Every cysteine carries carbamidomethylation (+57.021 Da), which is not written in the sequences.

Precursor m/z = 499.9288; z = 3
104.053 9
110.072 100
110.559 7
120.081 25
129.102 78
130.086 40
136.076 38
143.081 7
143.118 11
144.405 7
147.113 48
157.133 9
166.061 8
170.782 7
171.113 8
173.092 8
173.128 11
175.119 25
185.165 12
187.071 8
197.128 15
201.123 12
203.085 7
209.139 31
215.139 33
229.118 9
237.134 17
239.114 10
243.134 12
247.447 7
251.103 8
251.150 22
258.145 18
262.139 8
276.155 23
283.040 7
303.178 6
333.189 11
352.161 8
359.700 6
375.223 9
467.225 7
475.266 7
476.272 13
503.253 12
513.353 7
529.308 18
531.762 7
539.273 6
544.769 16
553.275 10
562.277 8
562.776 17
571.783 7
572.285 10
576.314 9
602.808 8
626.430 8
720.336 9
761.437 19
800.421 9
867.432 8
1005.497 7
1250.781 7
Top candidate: ELLHTQYHTVEK (very high)
Modifications: none
Molecular formula: C67H104N18O21
Theoretical neutral mass: 1496.7623 Da
Precursor error: +1.5 ppm
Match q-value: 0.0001
Measured neutral mass: 1496.765 Da
Residues the ladder does not order: E1-L2, T5-H8
Peak labels:
ion	m/z
immonium H	110.07
y1-H2O	129.10
y1	147.11
y1-NH3	130.09
immonium Y	136.08
a2	215.14
y2	276.16
internal LH	251.15
y2-H2O	258.15
y9-H2O(2+)	562.78
y4	476.27
b2	243.13
y8(2+)	503.25
internal TV	201.12
internal TV-CO	173.13
b9-H2O(2+)	553.28
internal HT	239.11
y3	375.22
internal VE	229.12
b5-H2O	576.31
b7-H2O	867.43
b9(2+)	562.28
b10-H2O(2+)	602.81
y8	1005.50
internal HTVE	467.23
b4-H2O	475.27
y9(2+)	571.78

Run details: organism=Sparus aurata. Conditions of this sample: material: liver; trial: overcrowding; time: 54 days. The protein sample was treated with trypsin for digestion. For these measurements the instrument was Q Exactive.